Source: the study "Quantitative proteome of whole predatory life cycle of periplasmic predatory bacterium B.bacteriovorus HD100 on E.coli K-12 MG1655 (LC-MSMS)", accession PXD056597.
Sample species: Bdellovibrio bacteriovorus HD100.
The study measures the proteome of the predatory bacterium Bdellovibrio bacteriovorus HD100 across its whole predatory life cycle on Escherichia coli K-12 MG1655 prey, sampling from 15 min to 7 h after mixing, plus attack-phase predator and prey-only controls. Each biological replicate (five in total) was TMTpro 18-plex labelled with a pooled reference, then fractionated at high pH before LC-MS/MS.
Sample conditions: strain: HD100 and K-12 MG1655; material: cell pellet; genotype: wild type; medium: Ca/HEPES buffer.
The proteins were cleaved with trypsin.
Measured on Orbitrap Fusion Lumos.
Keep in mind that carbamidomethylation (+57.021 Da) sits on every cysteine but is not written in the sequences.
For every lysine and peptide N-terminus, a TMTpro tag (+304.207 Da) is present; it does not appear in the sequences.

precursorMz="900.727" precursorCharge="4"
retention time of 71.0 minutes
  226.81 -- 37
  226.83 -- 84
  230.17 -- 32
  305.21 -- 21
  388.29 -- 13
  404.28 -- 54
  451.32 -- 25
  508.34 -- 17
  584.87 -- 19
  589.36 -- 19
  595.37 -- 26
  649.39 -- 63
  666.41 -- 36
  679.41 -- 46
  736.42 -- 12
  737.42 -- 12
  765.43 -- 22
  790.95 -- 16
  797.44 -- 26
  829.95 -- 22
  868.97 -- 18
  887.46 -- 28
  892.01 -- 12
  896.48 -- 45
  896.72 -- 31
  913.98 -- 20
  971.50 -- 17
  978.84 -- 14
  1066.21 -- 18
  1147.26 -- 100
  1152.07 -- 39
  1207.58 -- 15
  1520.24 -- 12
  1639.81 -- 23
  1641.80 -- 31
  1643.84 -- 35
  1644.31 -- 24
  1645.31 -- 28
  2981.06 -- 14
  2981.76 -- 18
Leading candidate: VGGAFKEPWMDDEGDKQMASGK
Match confidence: firm
Could also be: n/a
Mods: only the fixed ones | Formula: C134[13C]28H255N31[15N]8O47S2 | Calculated monoisotopic mass: 3598.8906 Da | Species: Bdellovibrio bacteriovorus | Neutral mass: 3598.879 Da | Stretches of unproven order: G2-A4, P8-W9, M10-D11, G14-D15, K16-Q17
Ions assigned:
649.39 b(7)++
404.28 b(1)
679.41 y(7)++
896.48 precursor-NH3++++
1152.07 y(15)++
666.41 y(4)
896.72 precursor-NH3++++ 13C
887.46 y(11)++
797.44 y(5)
595.37 y(3)
451.32 y(1)
765.43 y(9)++
829.95 y(10)++
305.21 whole tag
913.98 b(11)++
584.87 b(6)++
589.36 b(4)
1066.21 y(21)+++
508.34 y(2)
971.50 b(12)++
790.95 b(9)++
1207.58 y(16)-H2O++
978.84 b(18)+++
736.42 b(5)